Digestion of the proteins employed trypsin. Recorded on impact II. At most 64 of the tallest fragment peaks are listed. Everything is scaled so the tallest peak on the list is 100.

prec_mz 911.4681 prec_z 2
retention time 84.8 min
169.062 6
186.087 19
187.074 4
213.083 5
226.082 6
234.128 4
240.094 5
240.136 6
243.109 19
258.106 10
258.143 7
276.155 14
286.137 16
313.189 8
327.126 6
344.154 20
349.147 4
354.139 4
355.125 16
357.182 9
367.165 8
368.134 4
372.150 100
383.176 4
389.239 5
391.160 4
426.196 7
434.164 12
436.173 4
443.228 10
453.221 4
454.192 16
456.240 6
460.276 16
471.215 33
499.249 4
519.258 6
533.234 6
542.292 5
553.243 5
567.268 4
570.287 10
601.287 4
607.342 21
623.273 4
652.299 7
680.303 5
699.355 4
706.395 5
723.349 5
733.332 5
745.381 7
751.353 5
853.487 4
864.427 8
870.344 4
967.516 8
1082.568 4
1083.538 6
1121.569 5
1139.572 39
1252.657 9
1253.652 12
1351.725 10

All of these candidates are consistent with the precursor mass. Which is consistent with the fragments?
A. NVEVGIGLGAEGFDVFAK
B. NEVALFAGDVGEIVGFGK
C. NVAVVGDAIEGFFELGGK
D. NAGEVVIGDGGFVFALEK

(D)
Matching the b and y ions to the spectrum gives 1 for A, 1 for B, 0 for C and 14 for D.

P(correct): 0.99
Peak annotations:
ion	m/z
y2 +EK	276.155
y3 +L	389.239
y4 +A	460.276
y5 +F	607.342
y7 +FV	853.487
y9 +GG	967.516
y11 +GD	1139.572
y12 +I	1252.657
y13 +V	1351.725
b2 +NA	186.087
b3 +G	243.109
b4 +E	372.150
b5 +V	471.215
b6 +V	570.287
y2-H2O	258.143
y11-H2O	1121.569
b2-NH3	169.062
b3-NH3	226.082
b4-H2O	354.139
b4-NH3	355.125
b5-NH3	454.192
a4	344.154
a6	542.292
internal AGE	258.106
internal GEV	286.137
y12 13C	1253.652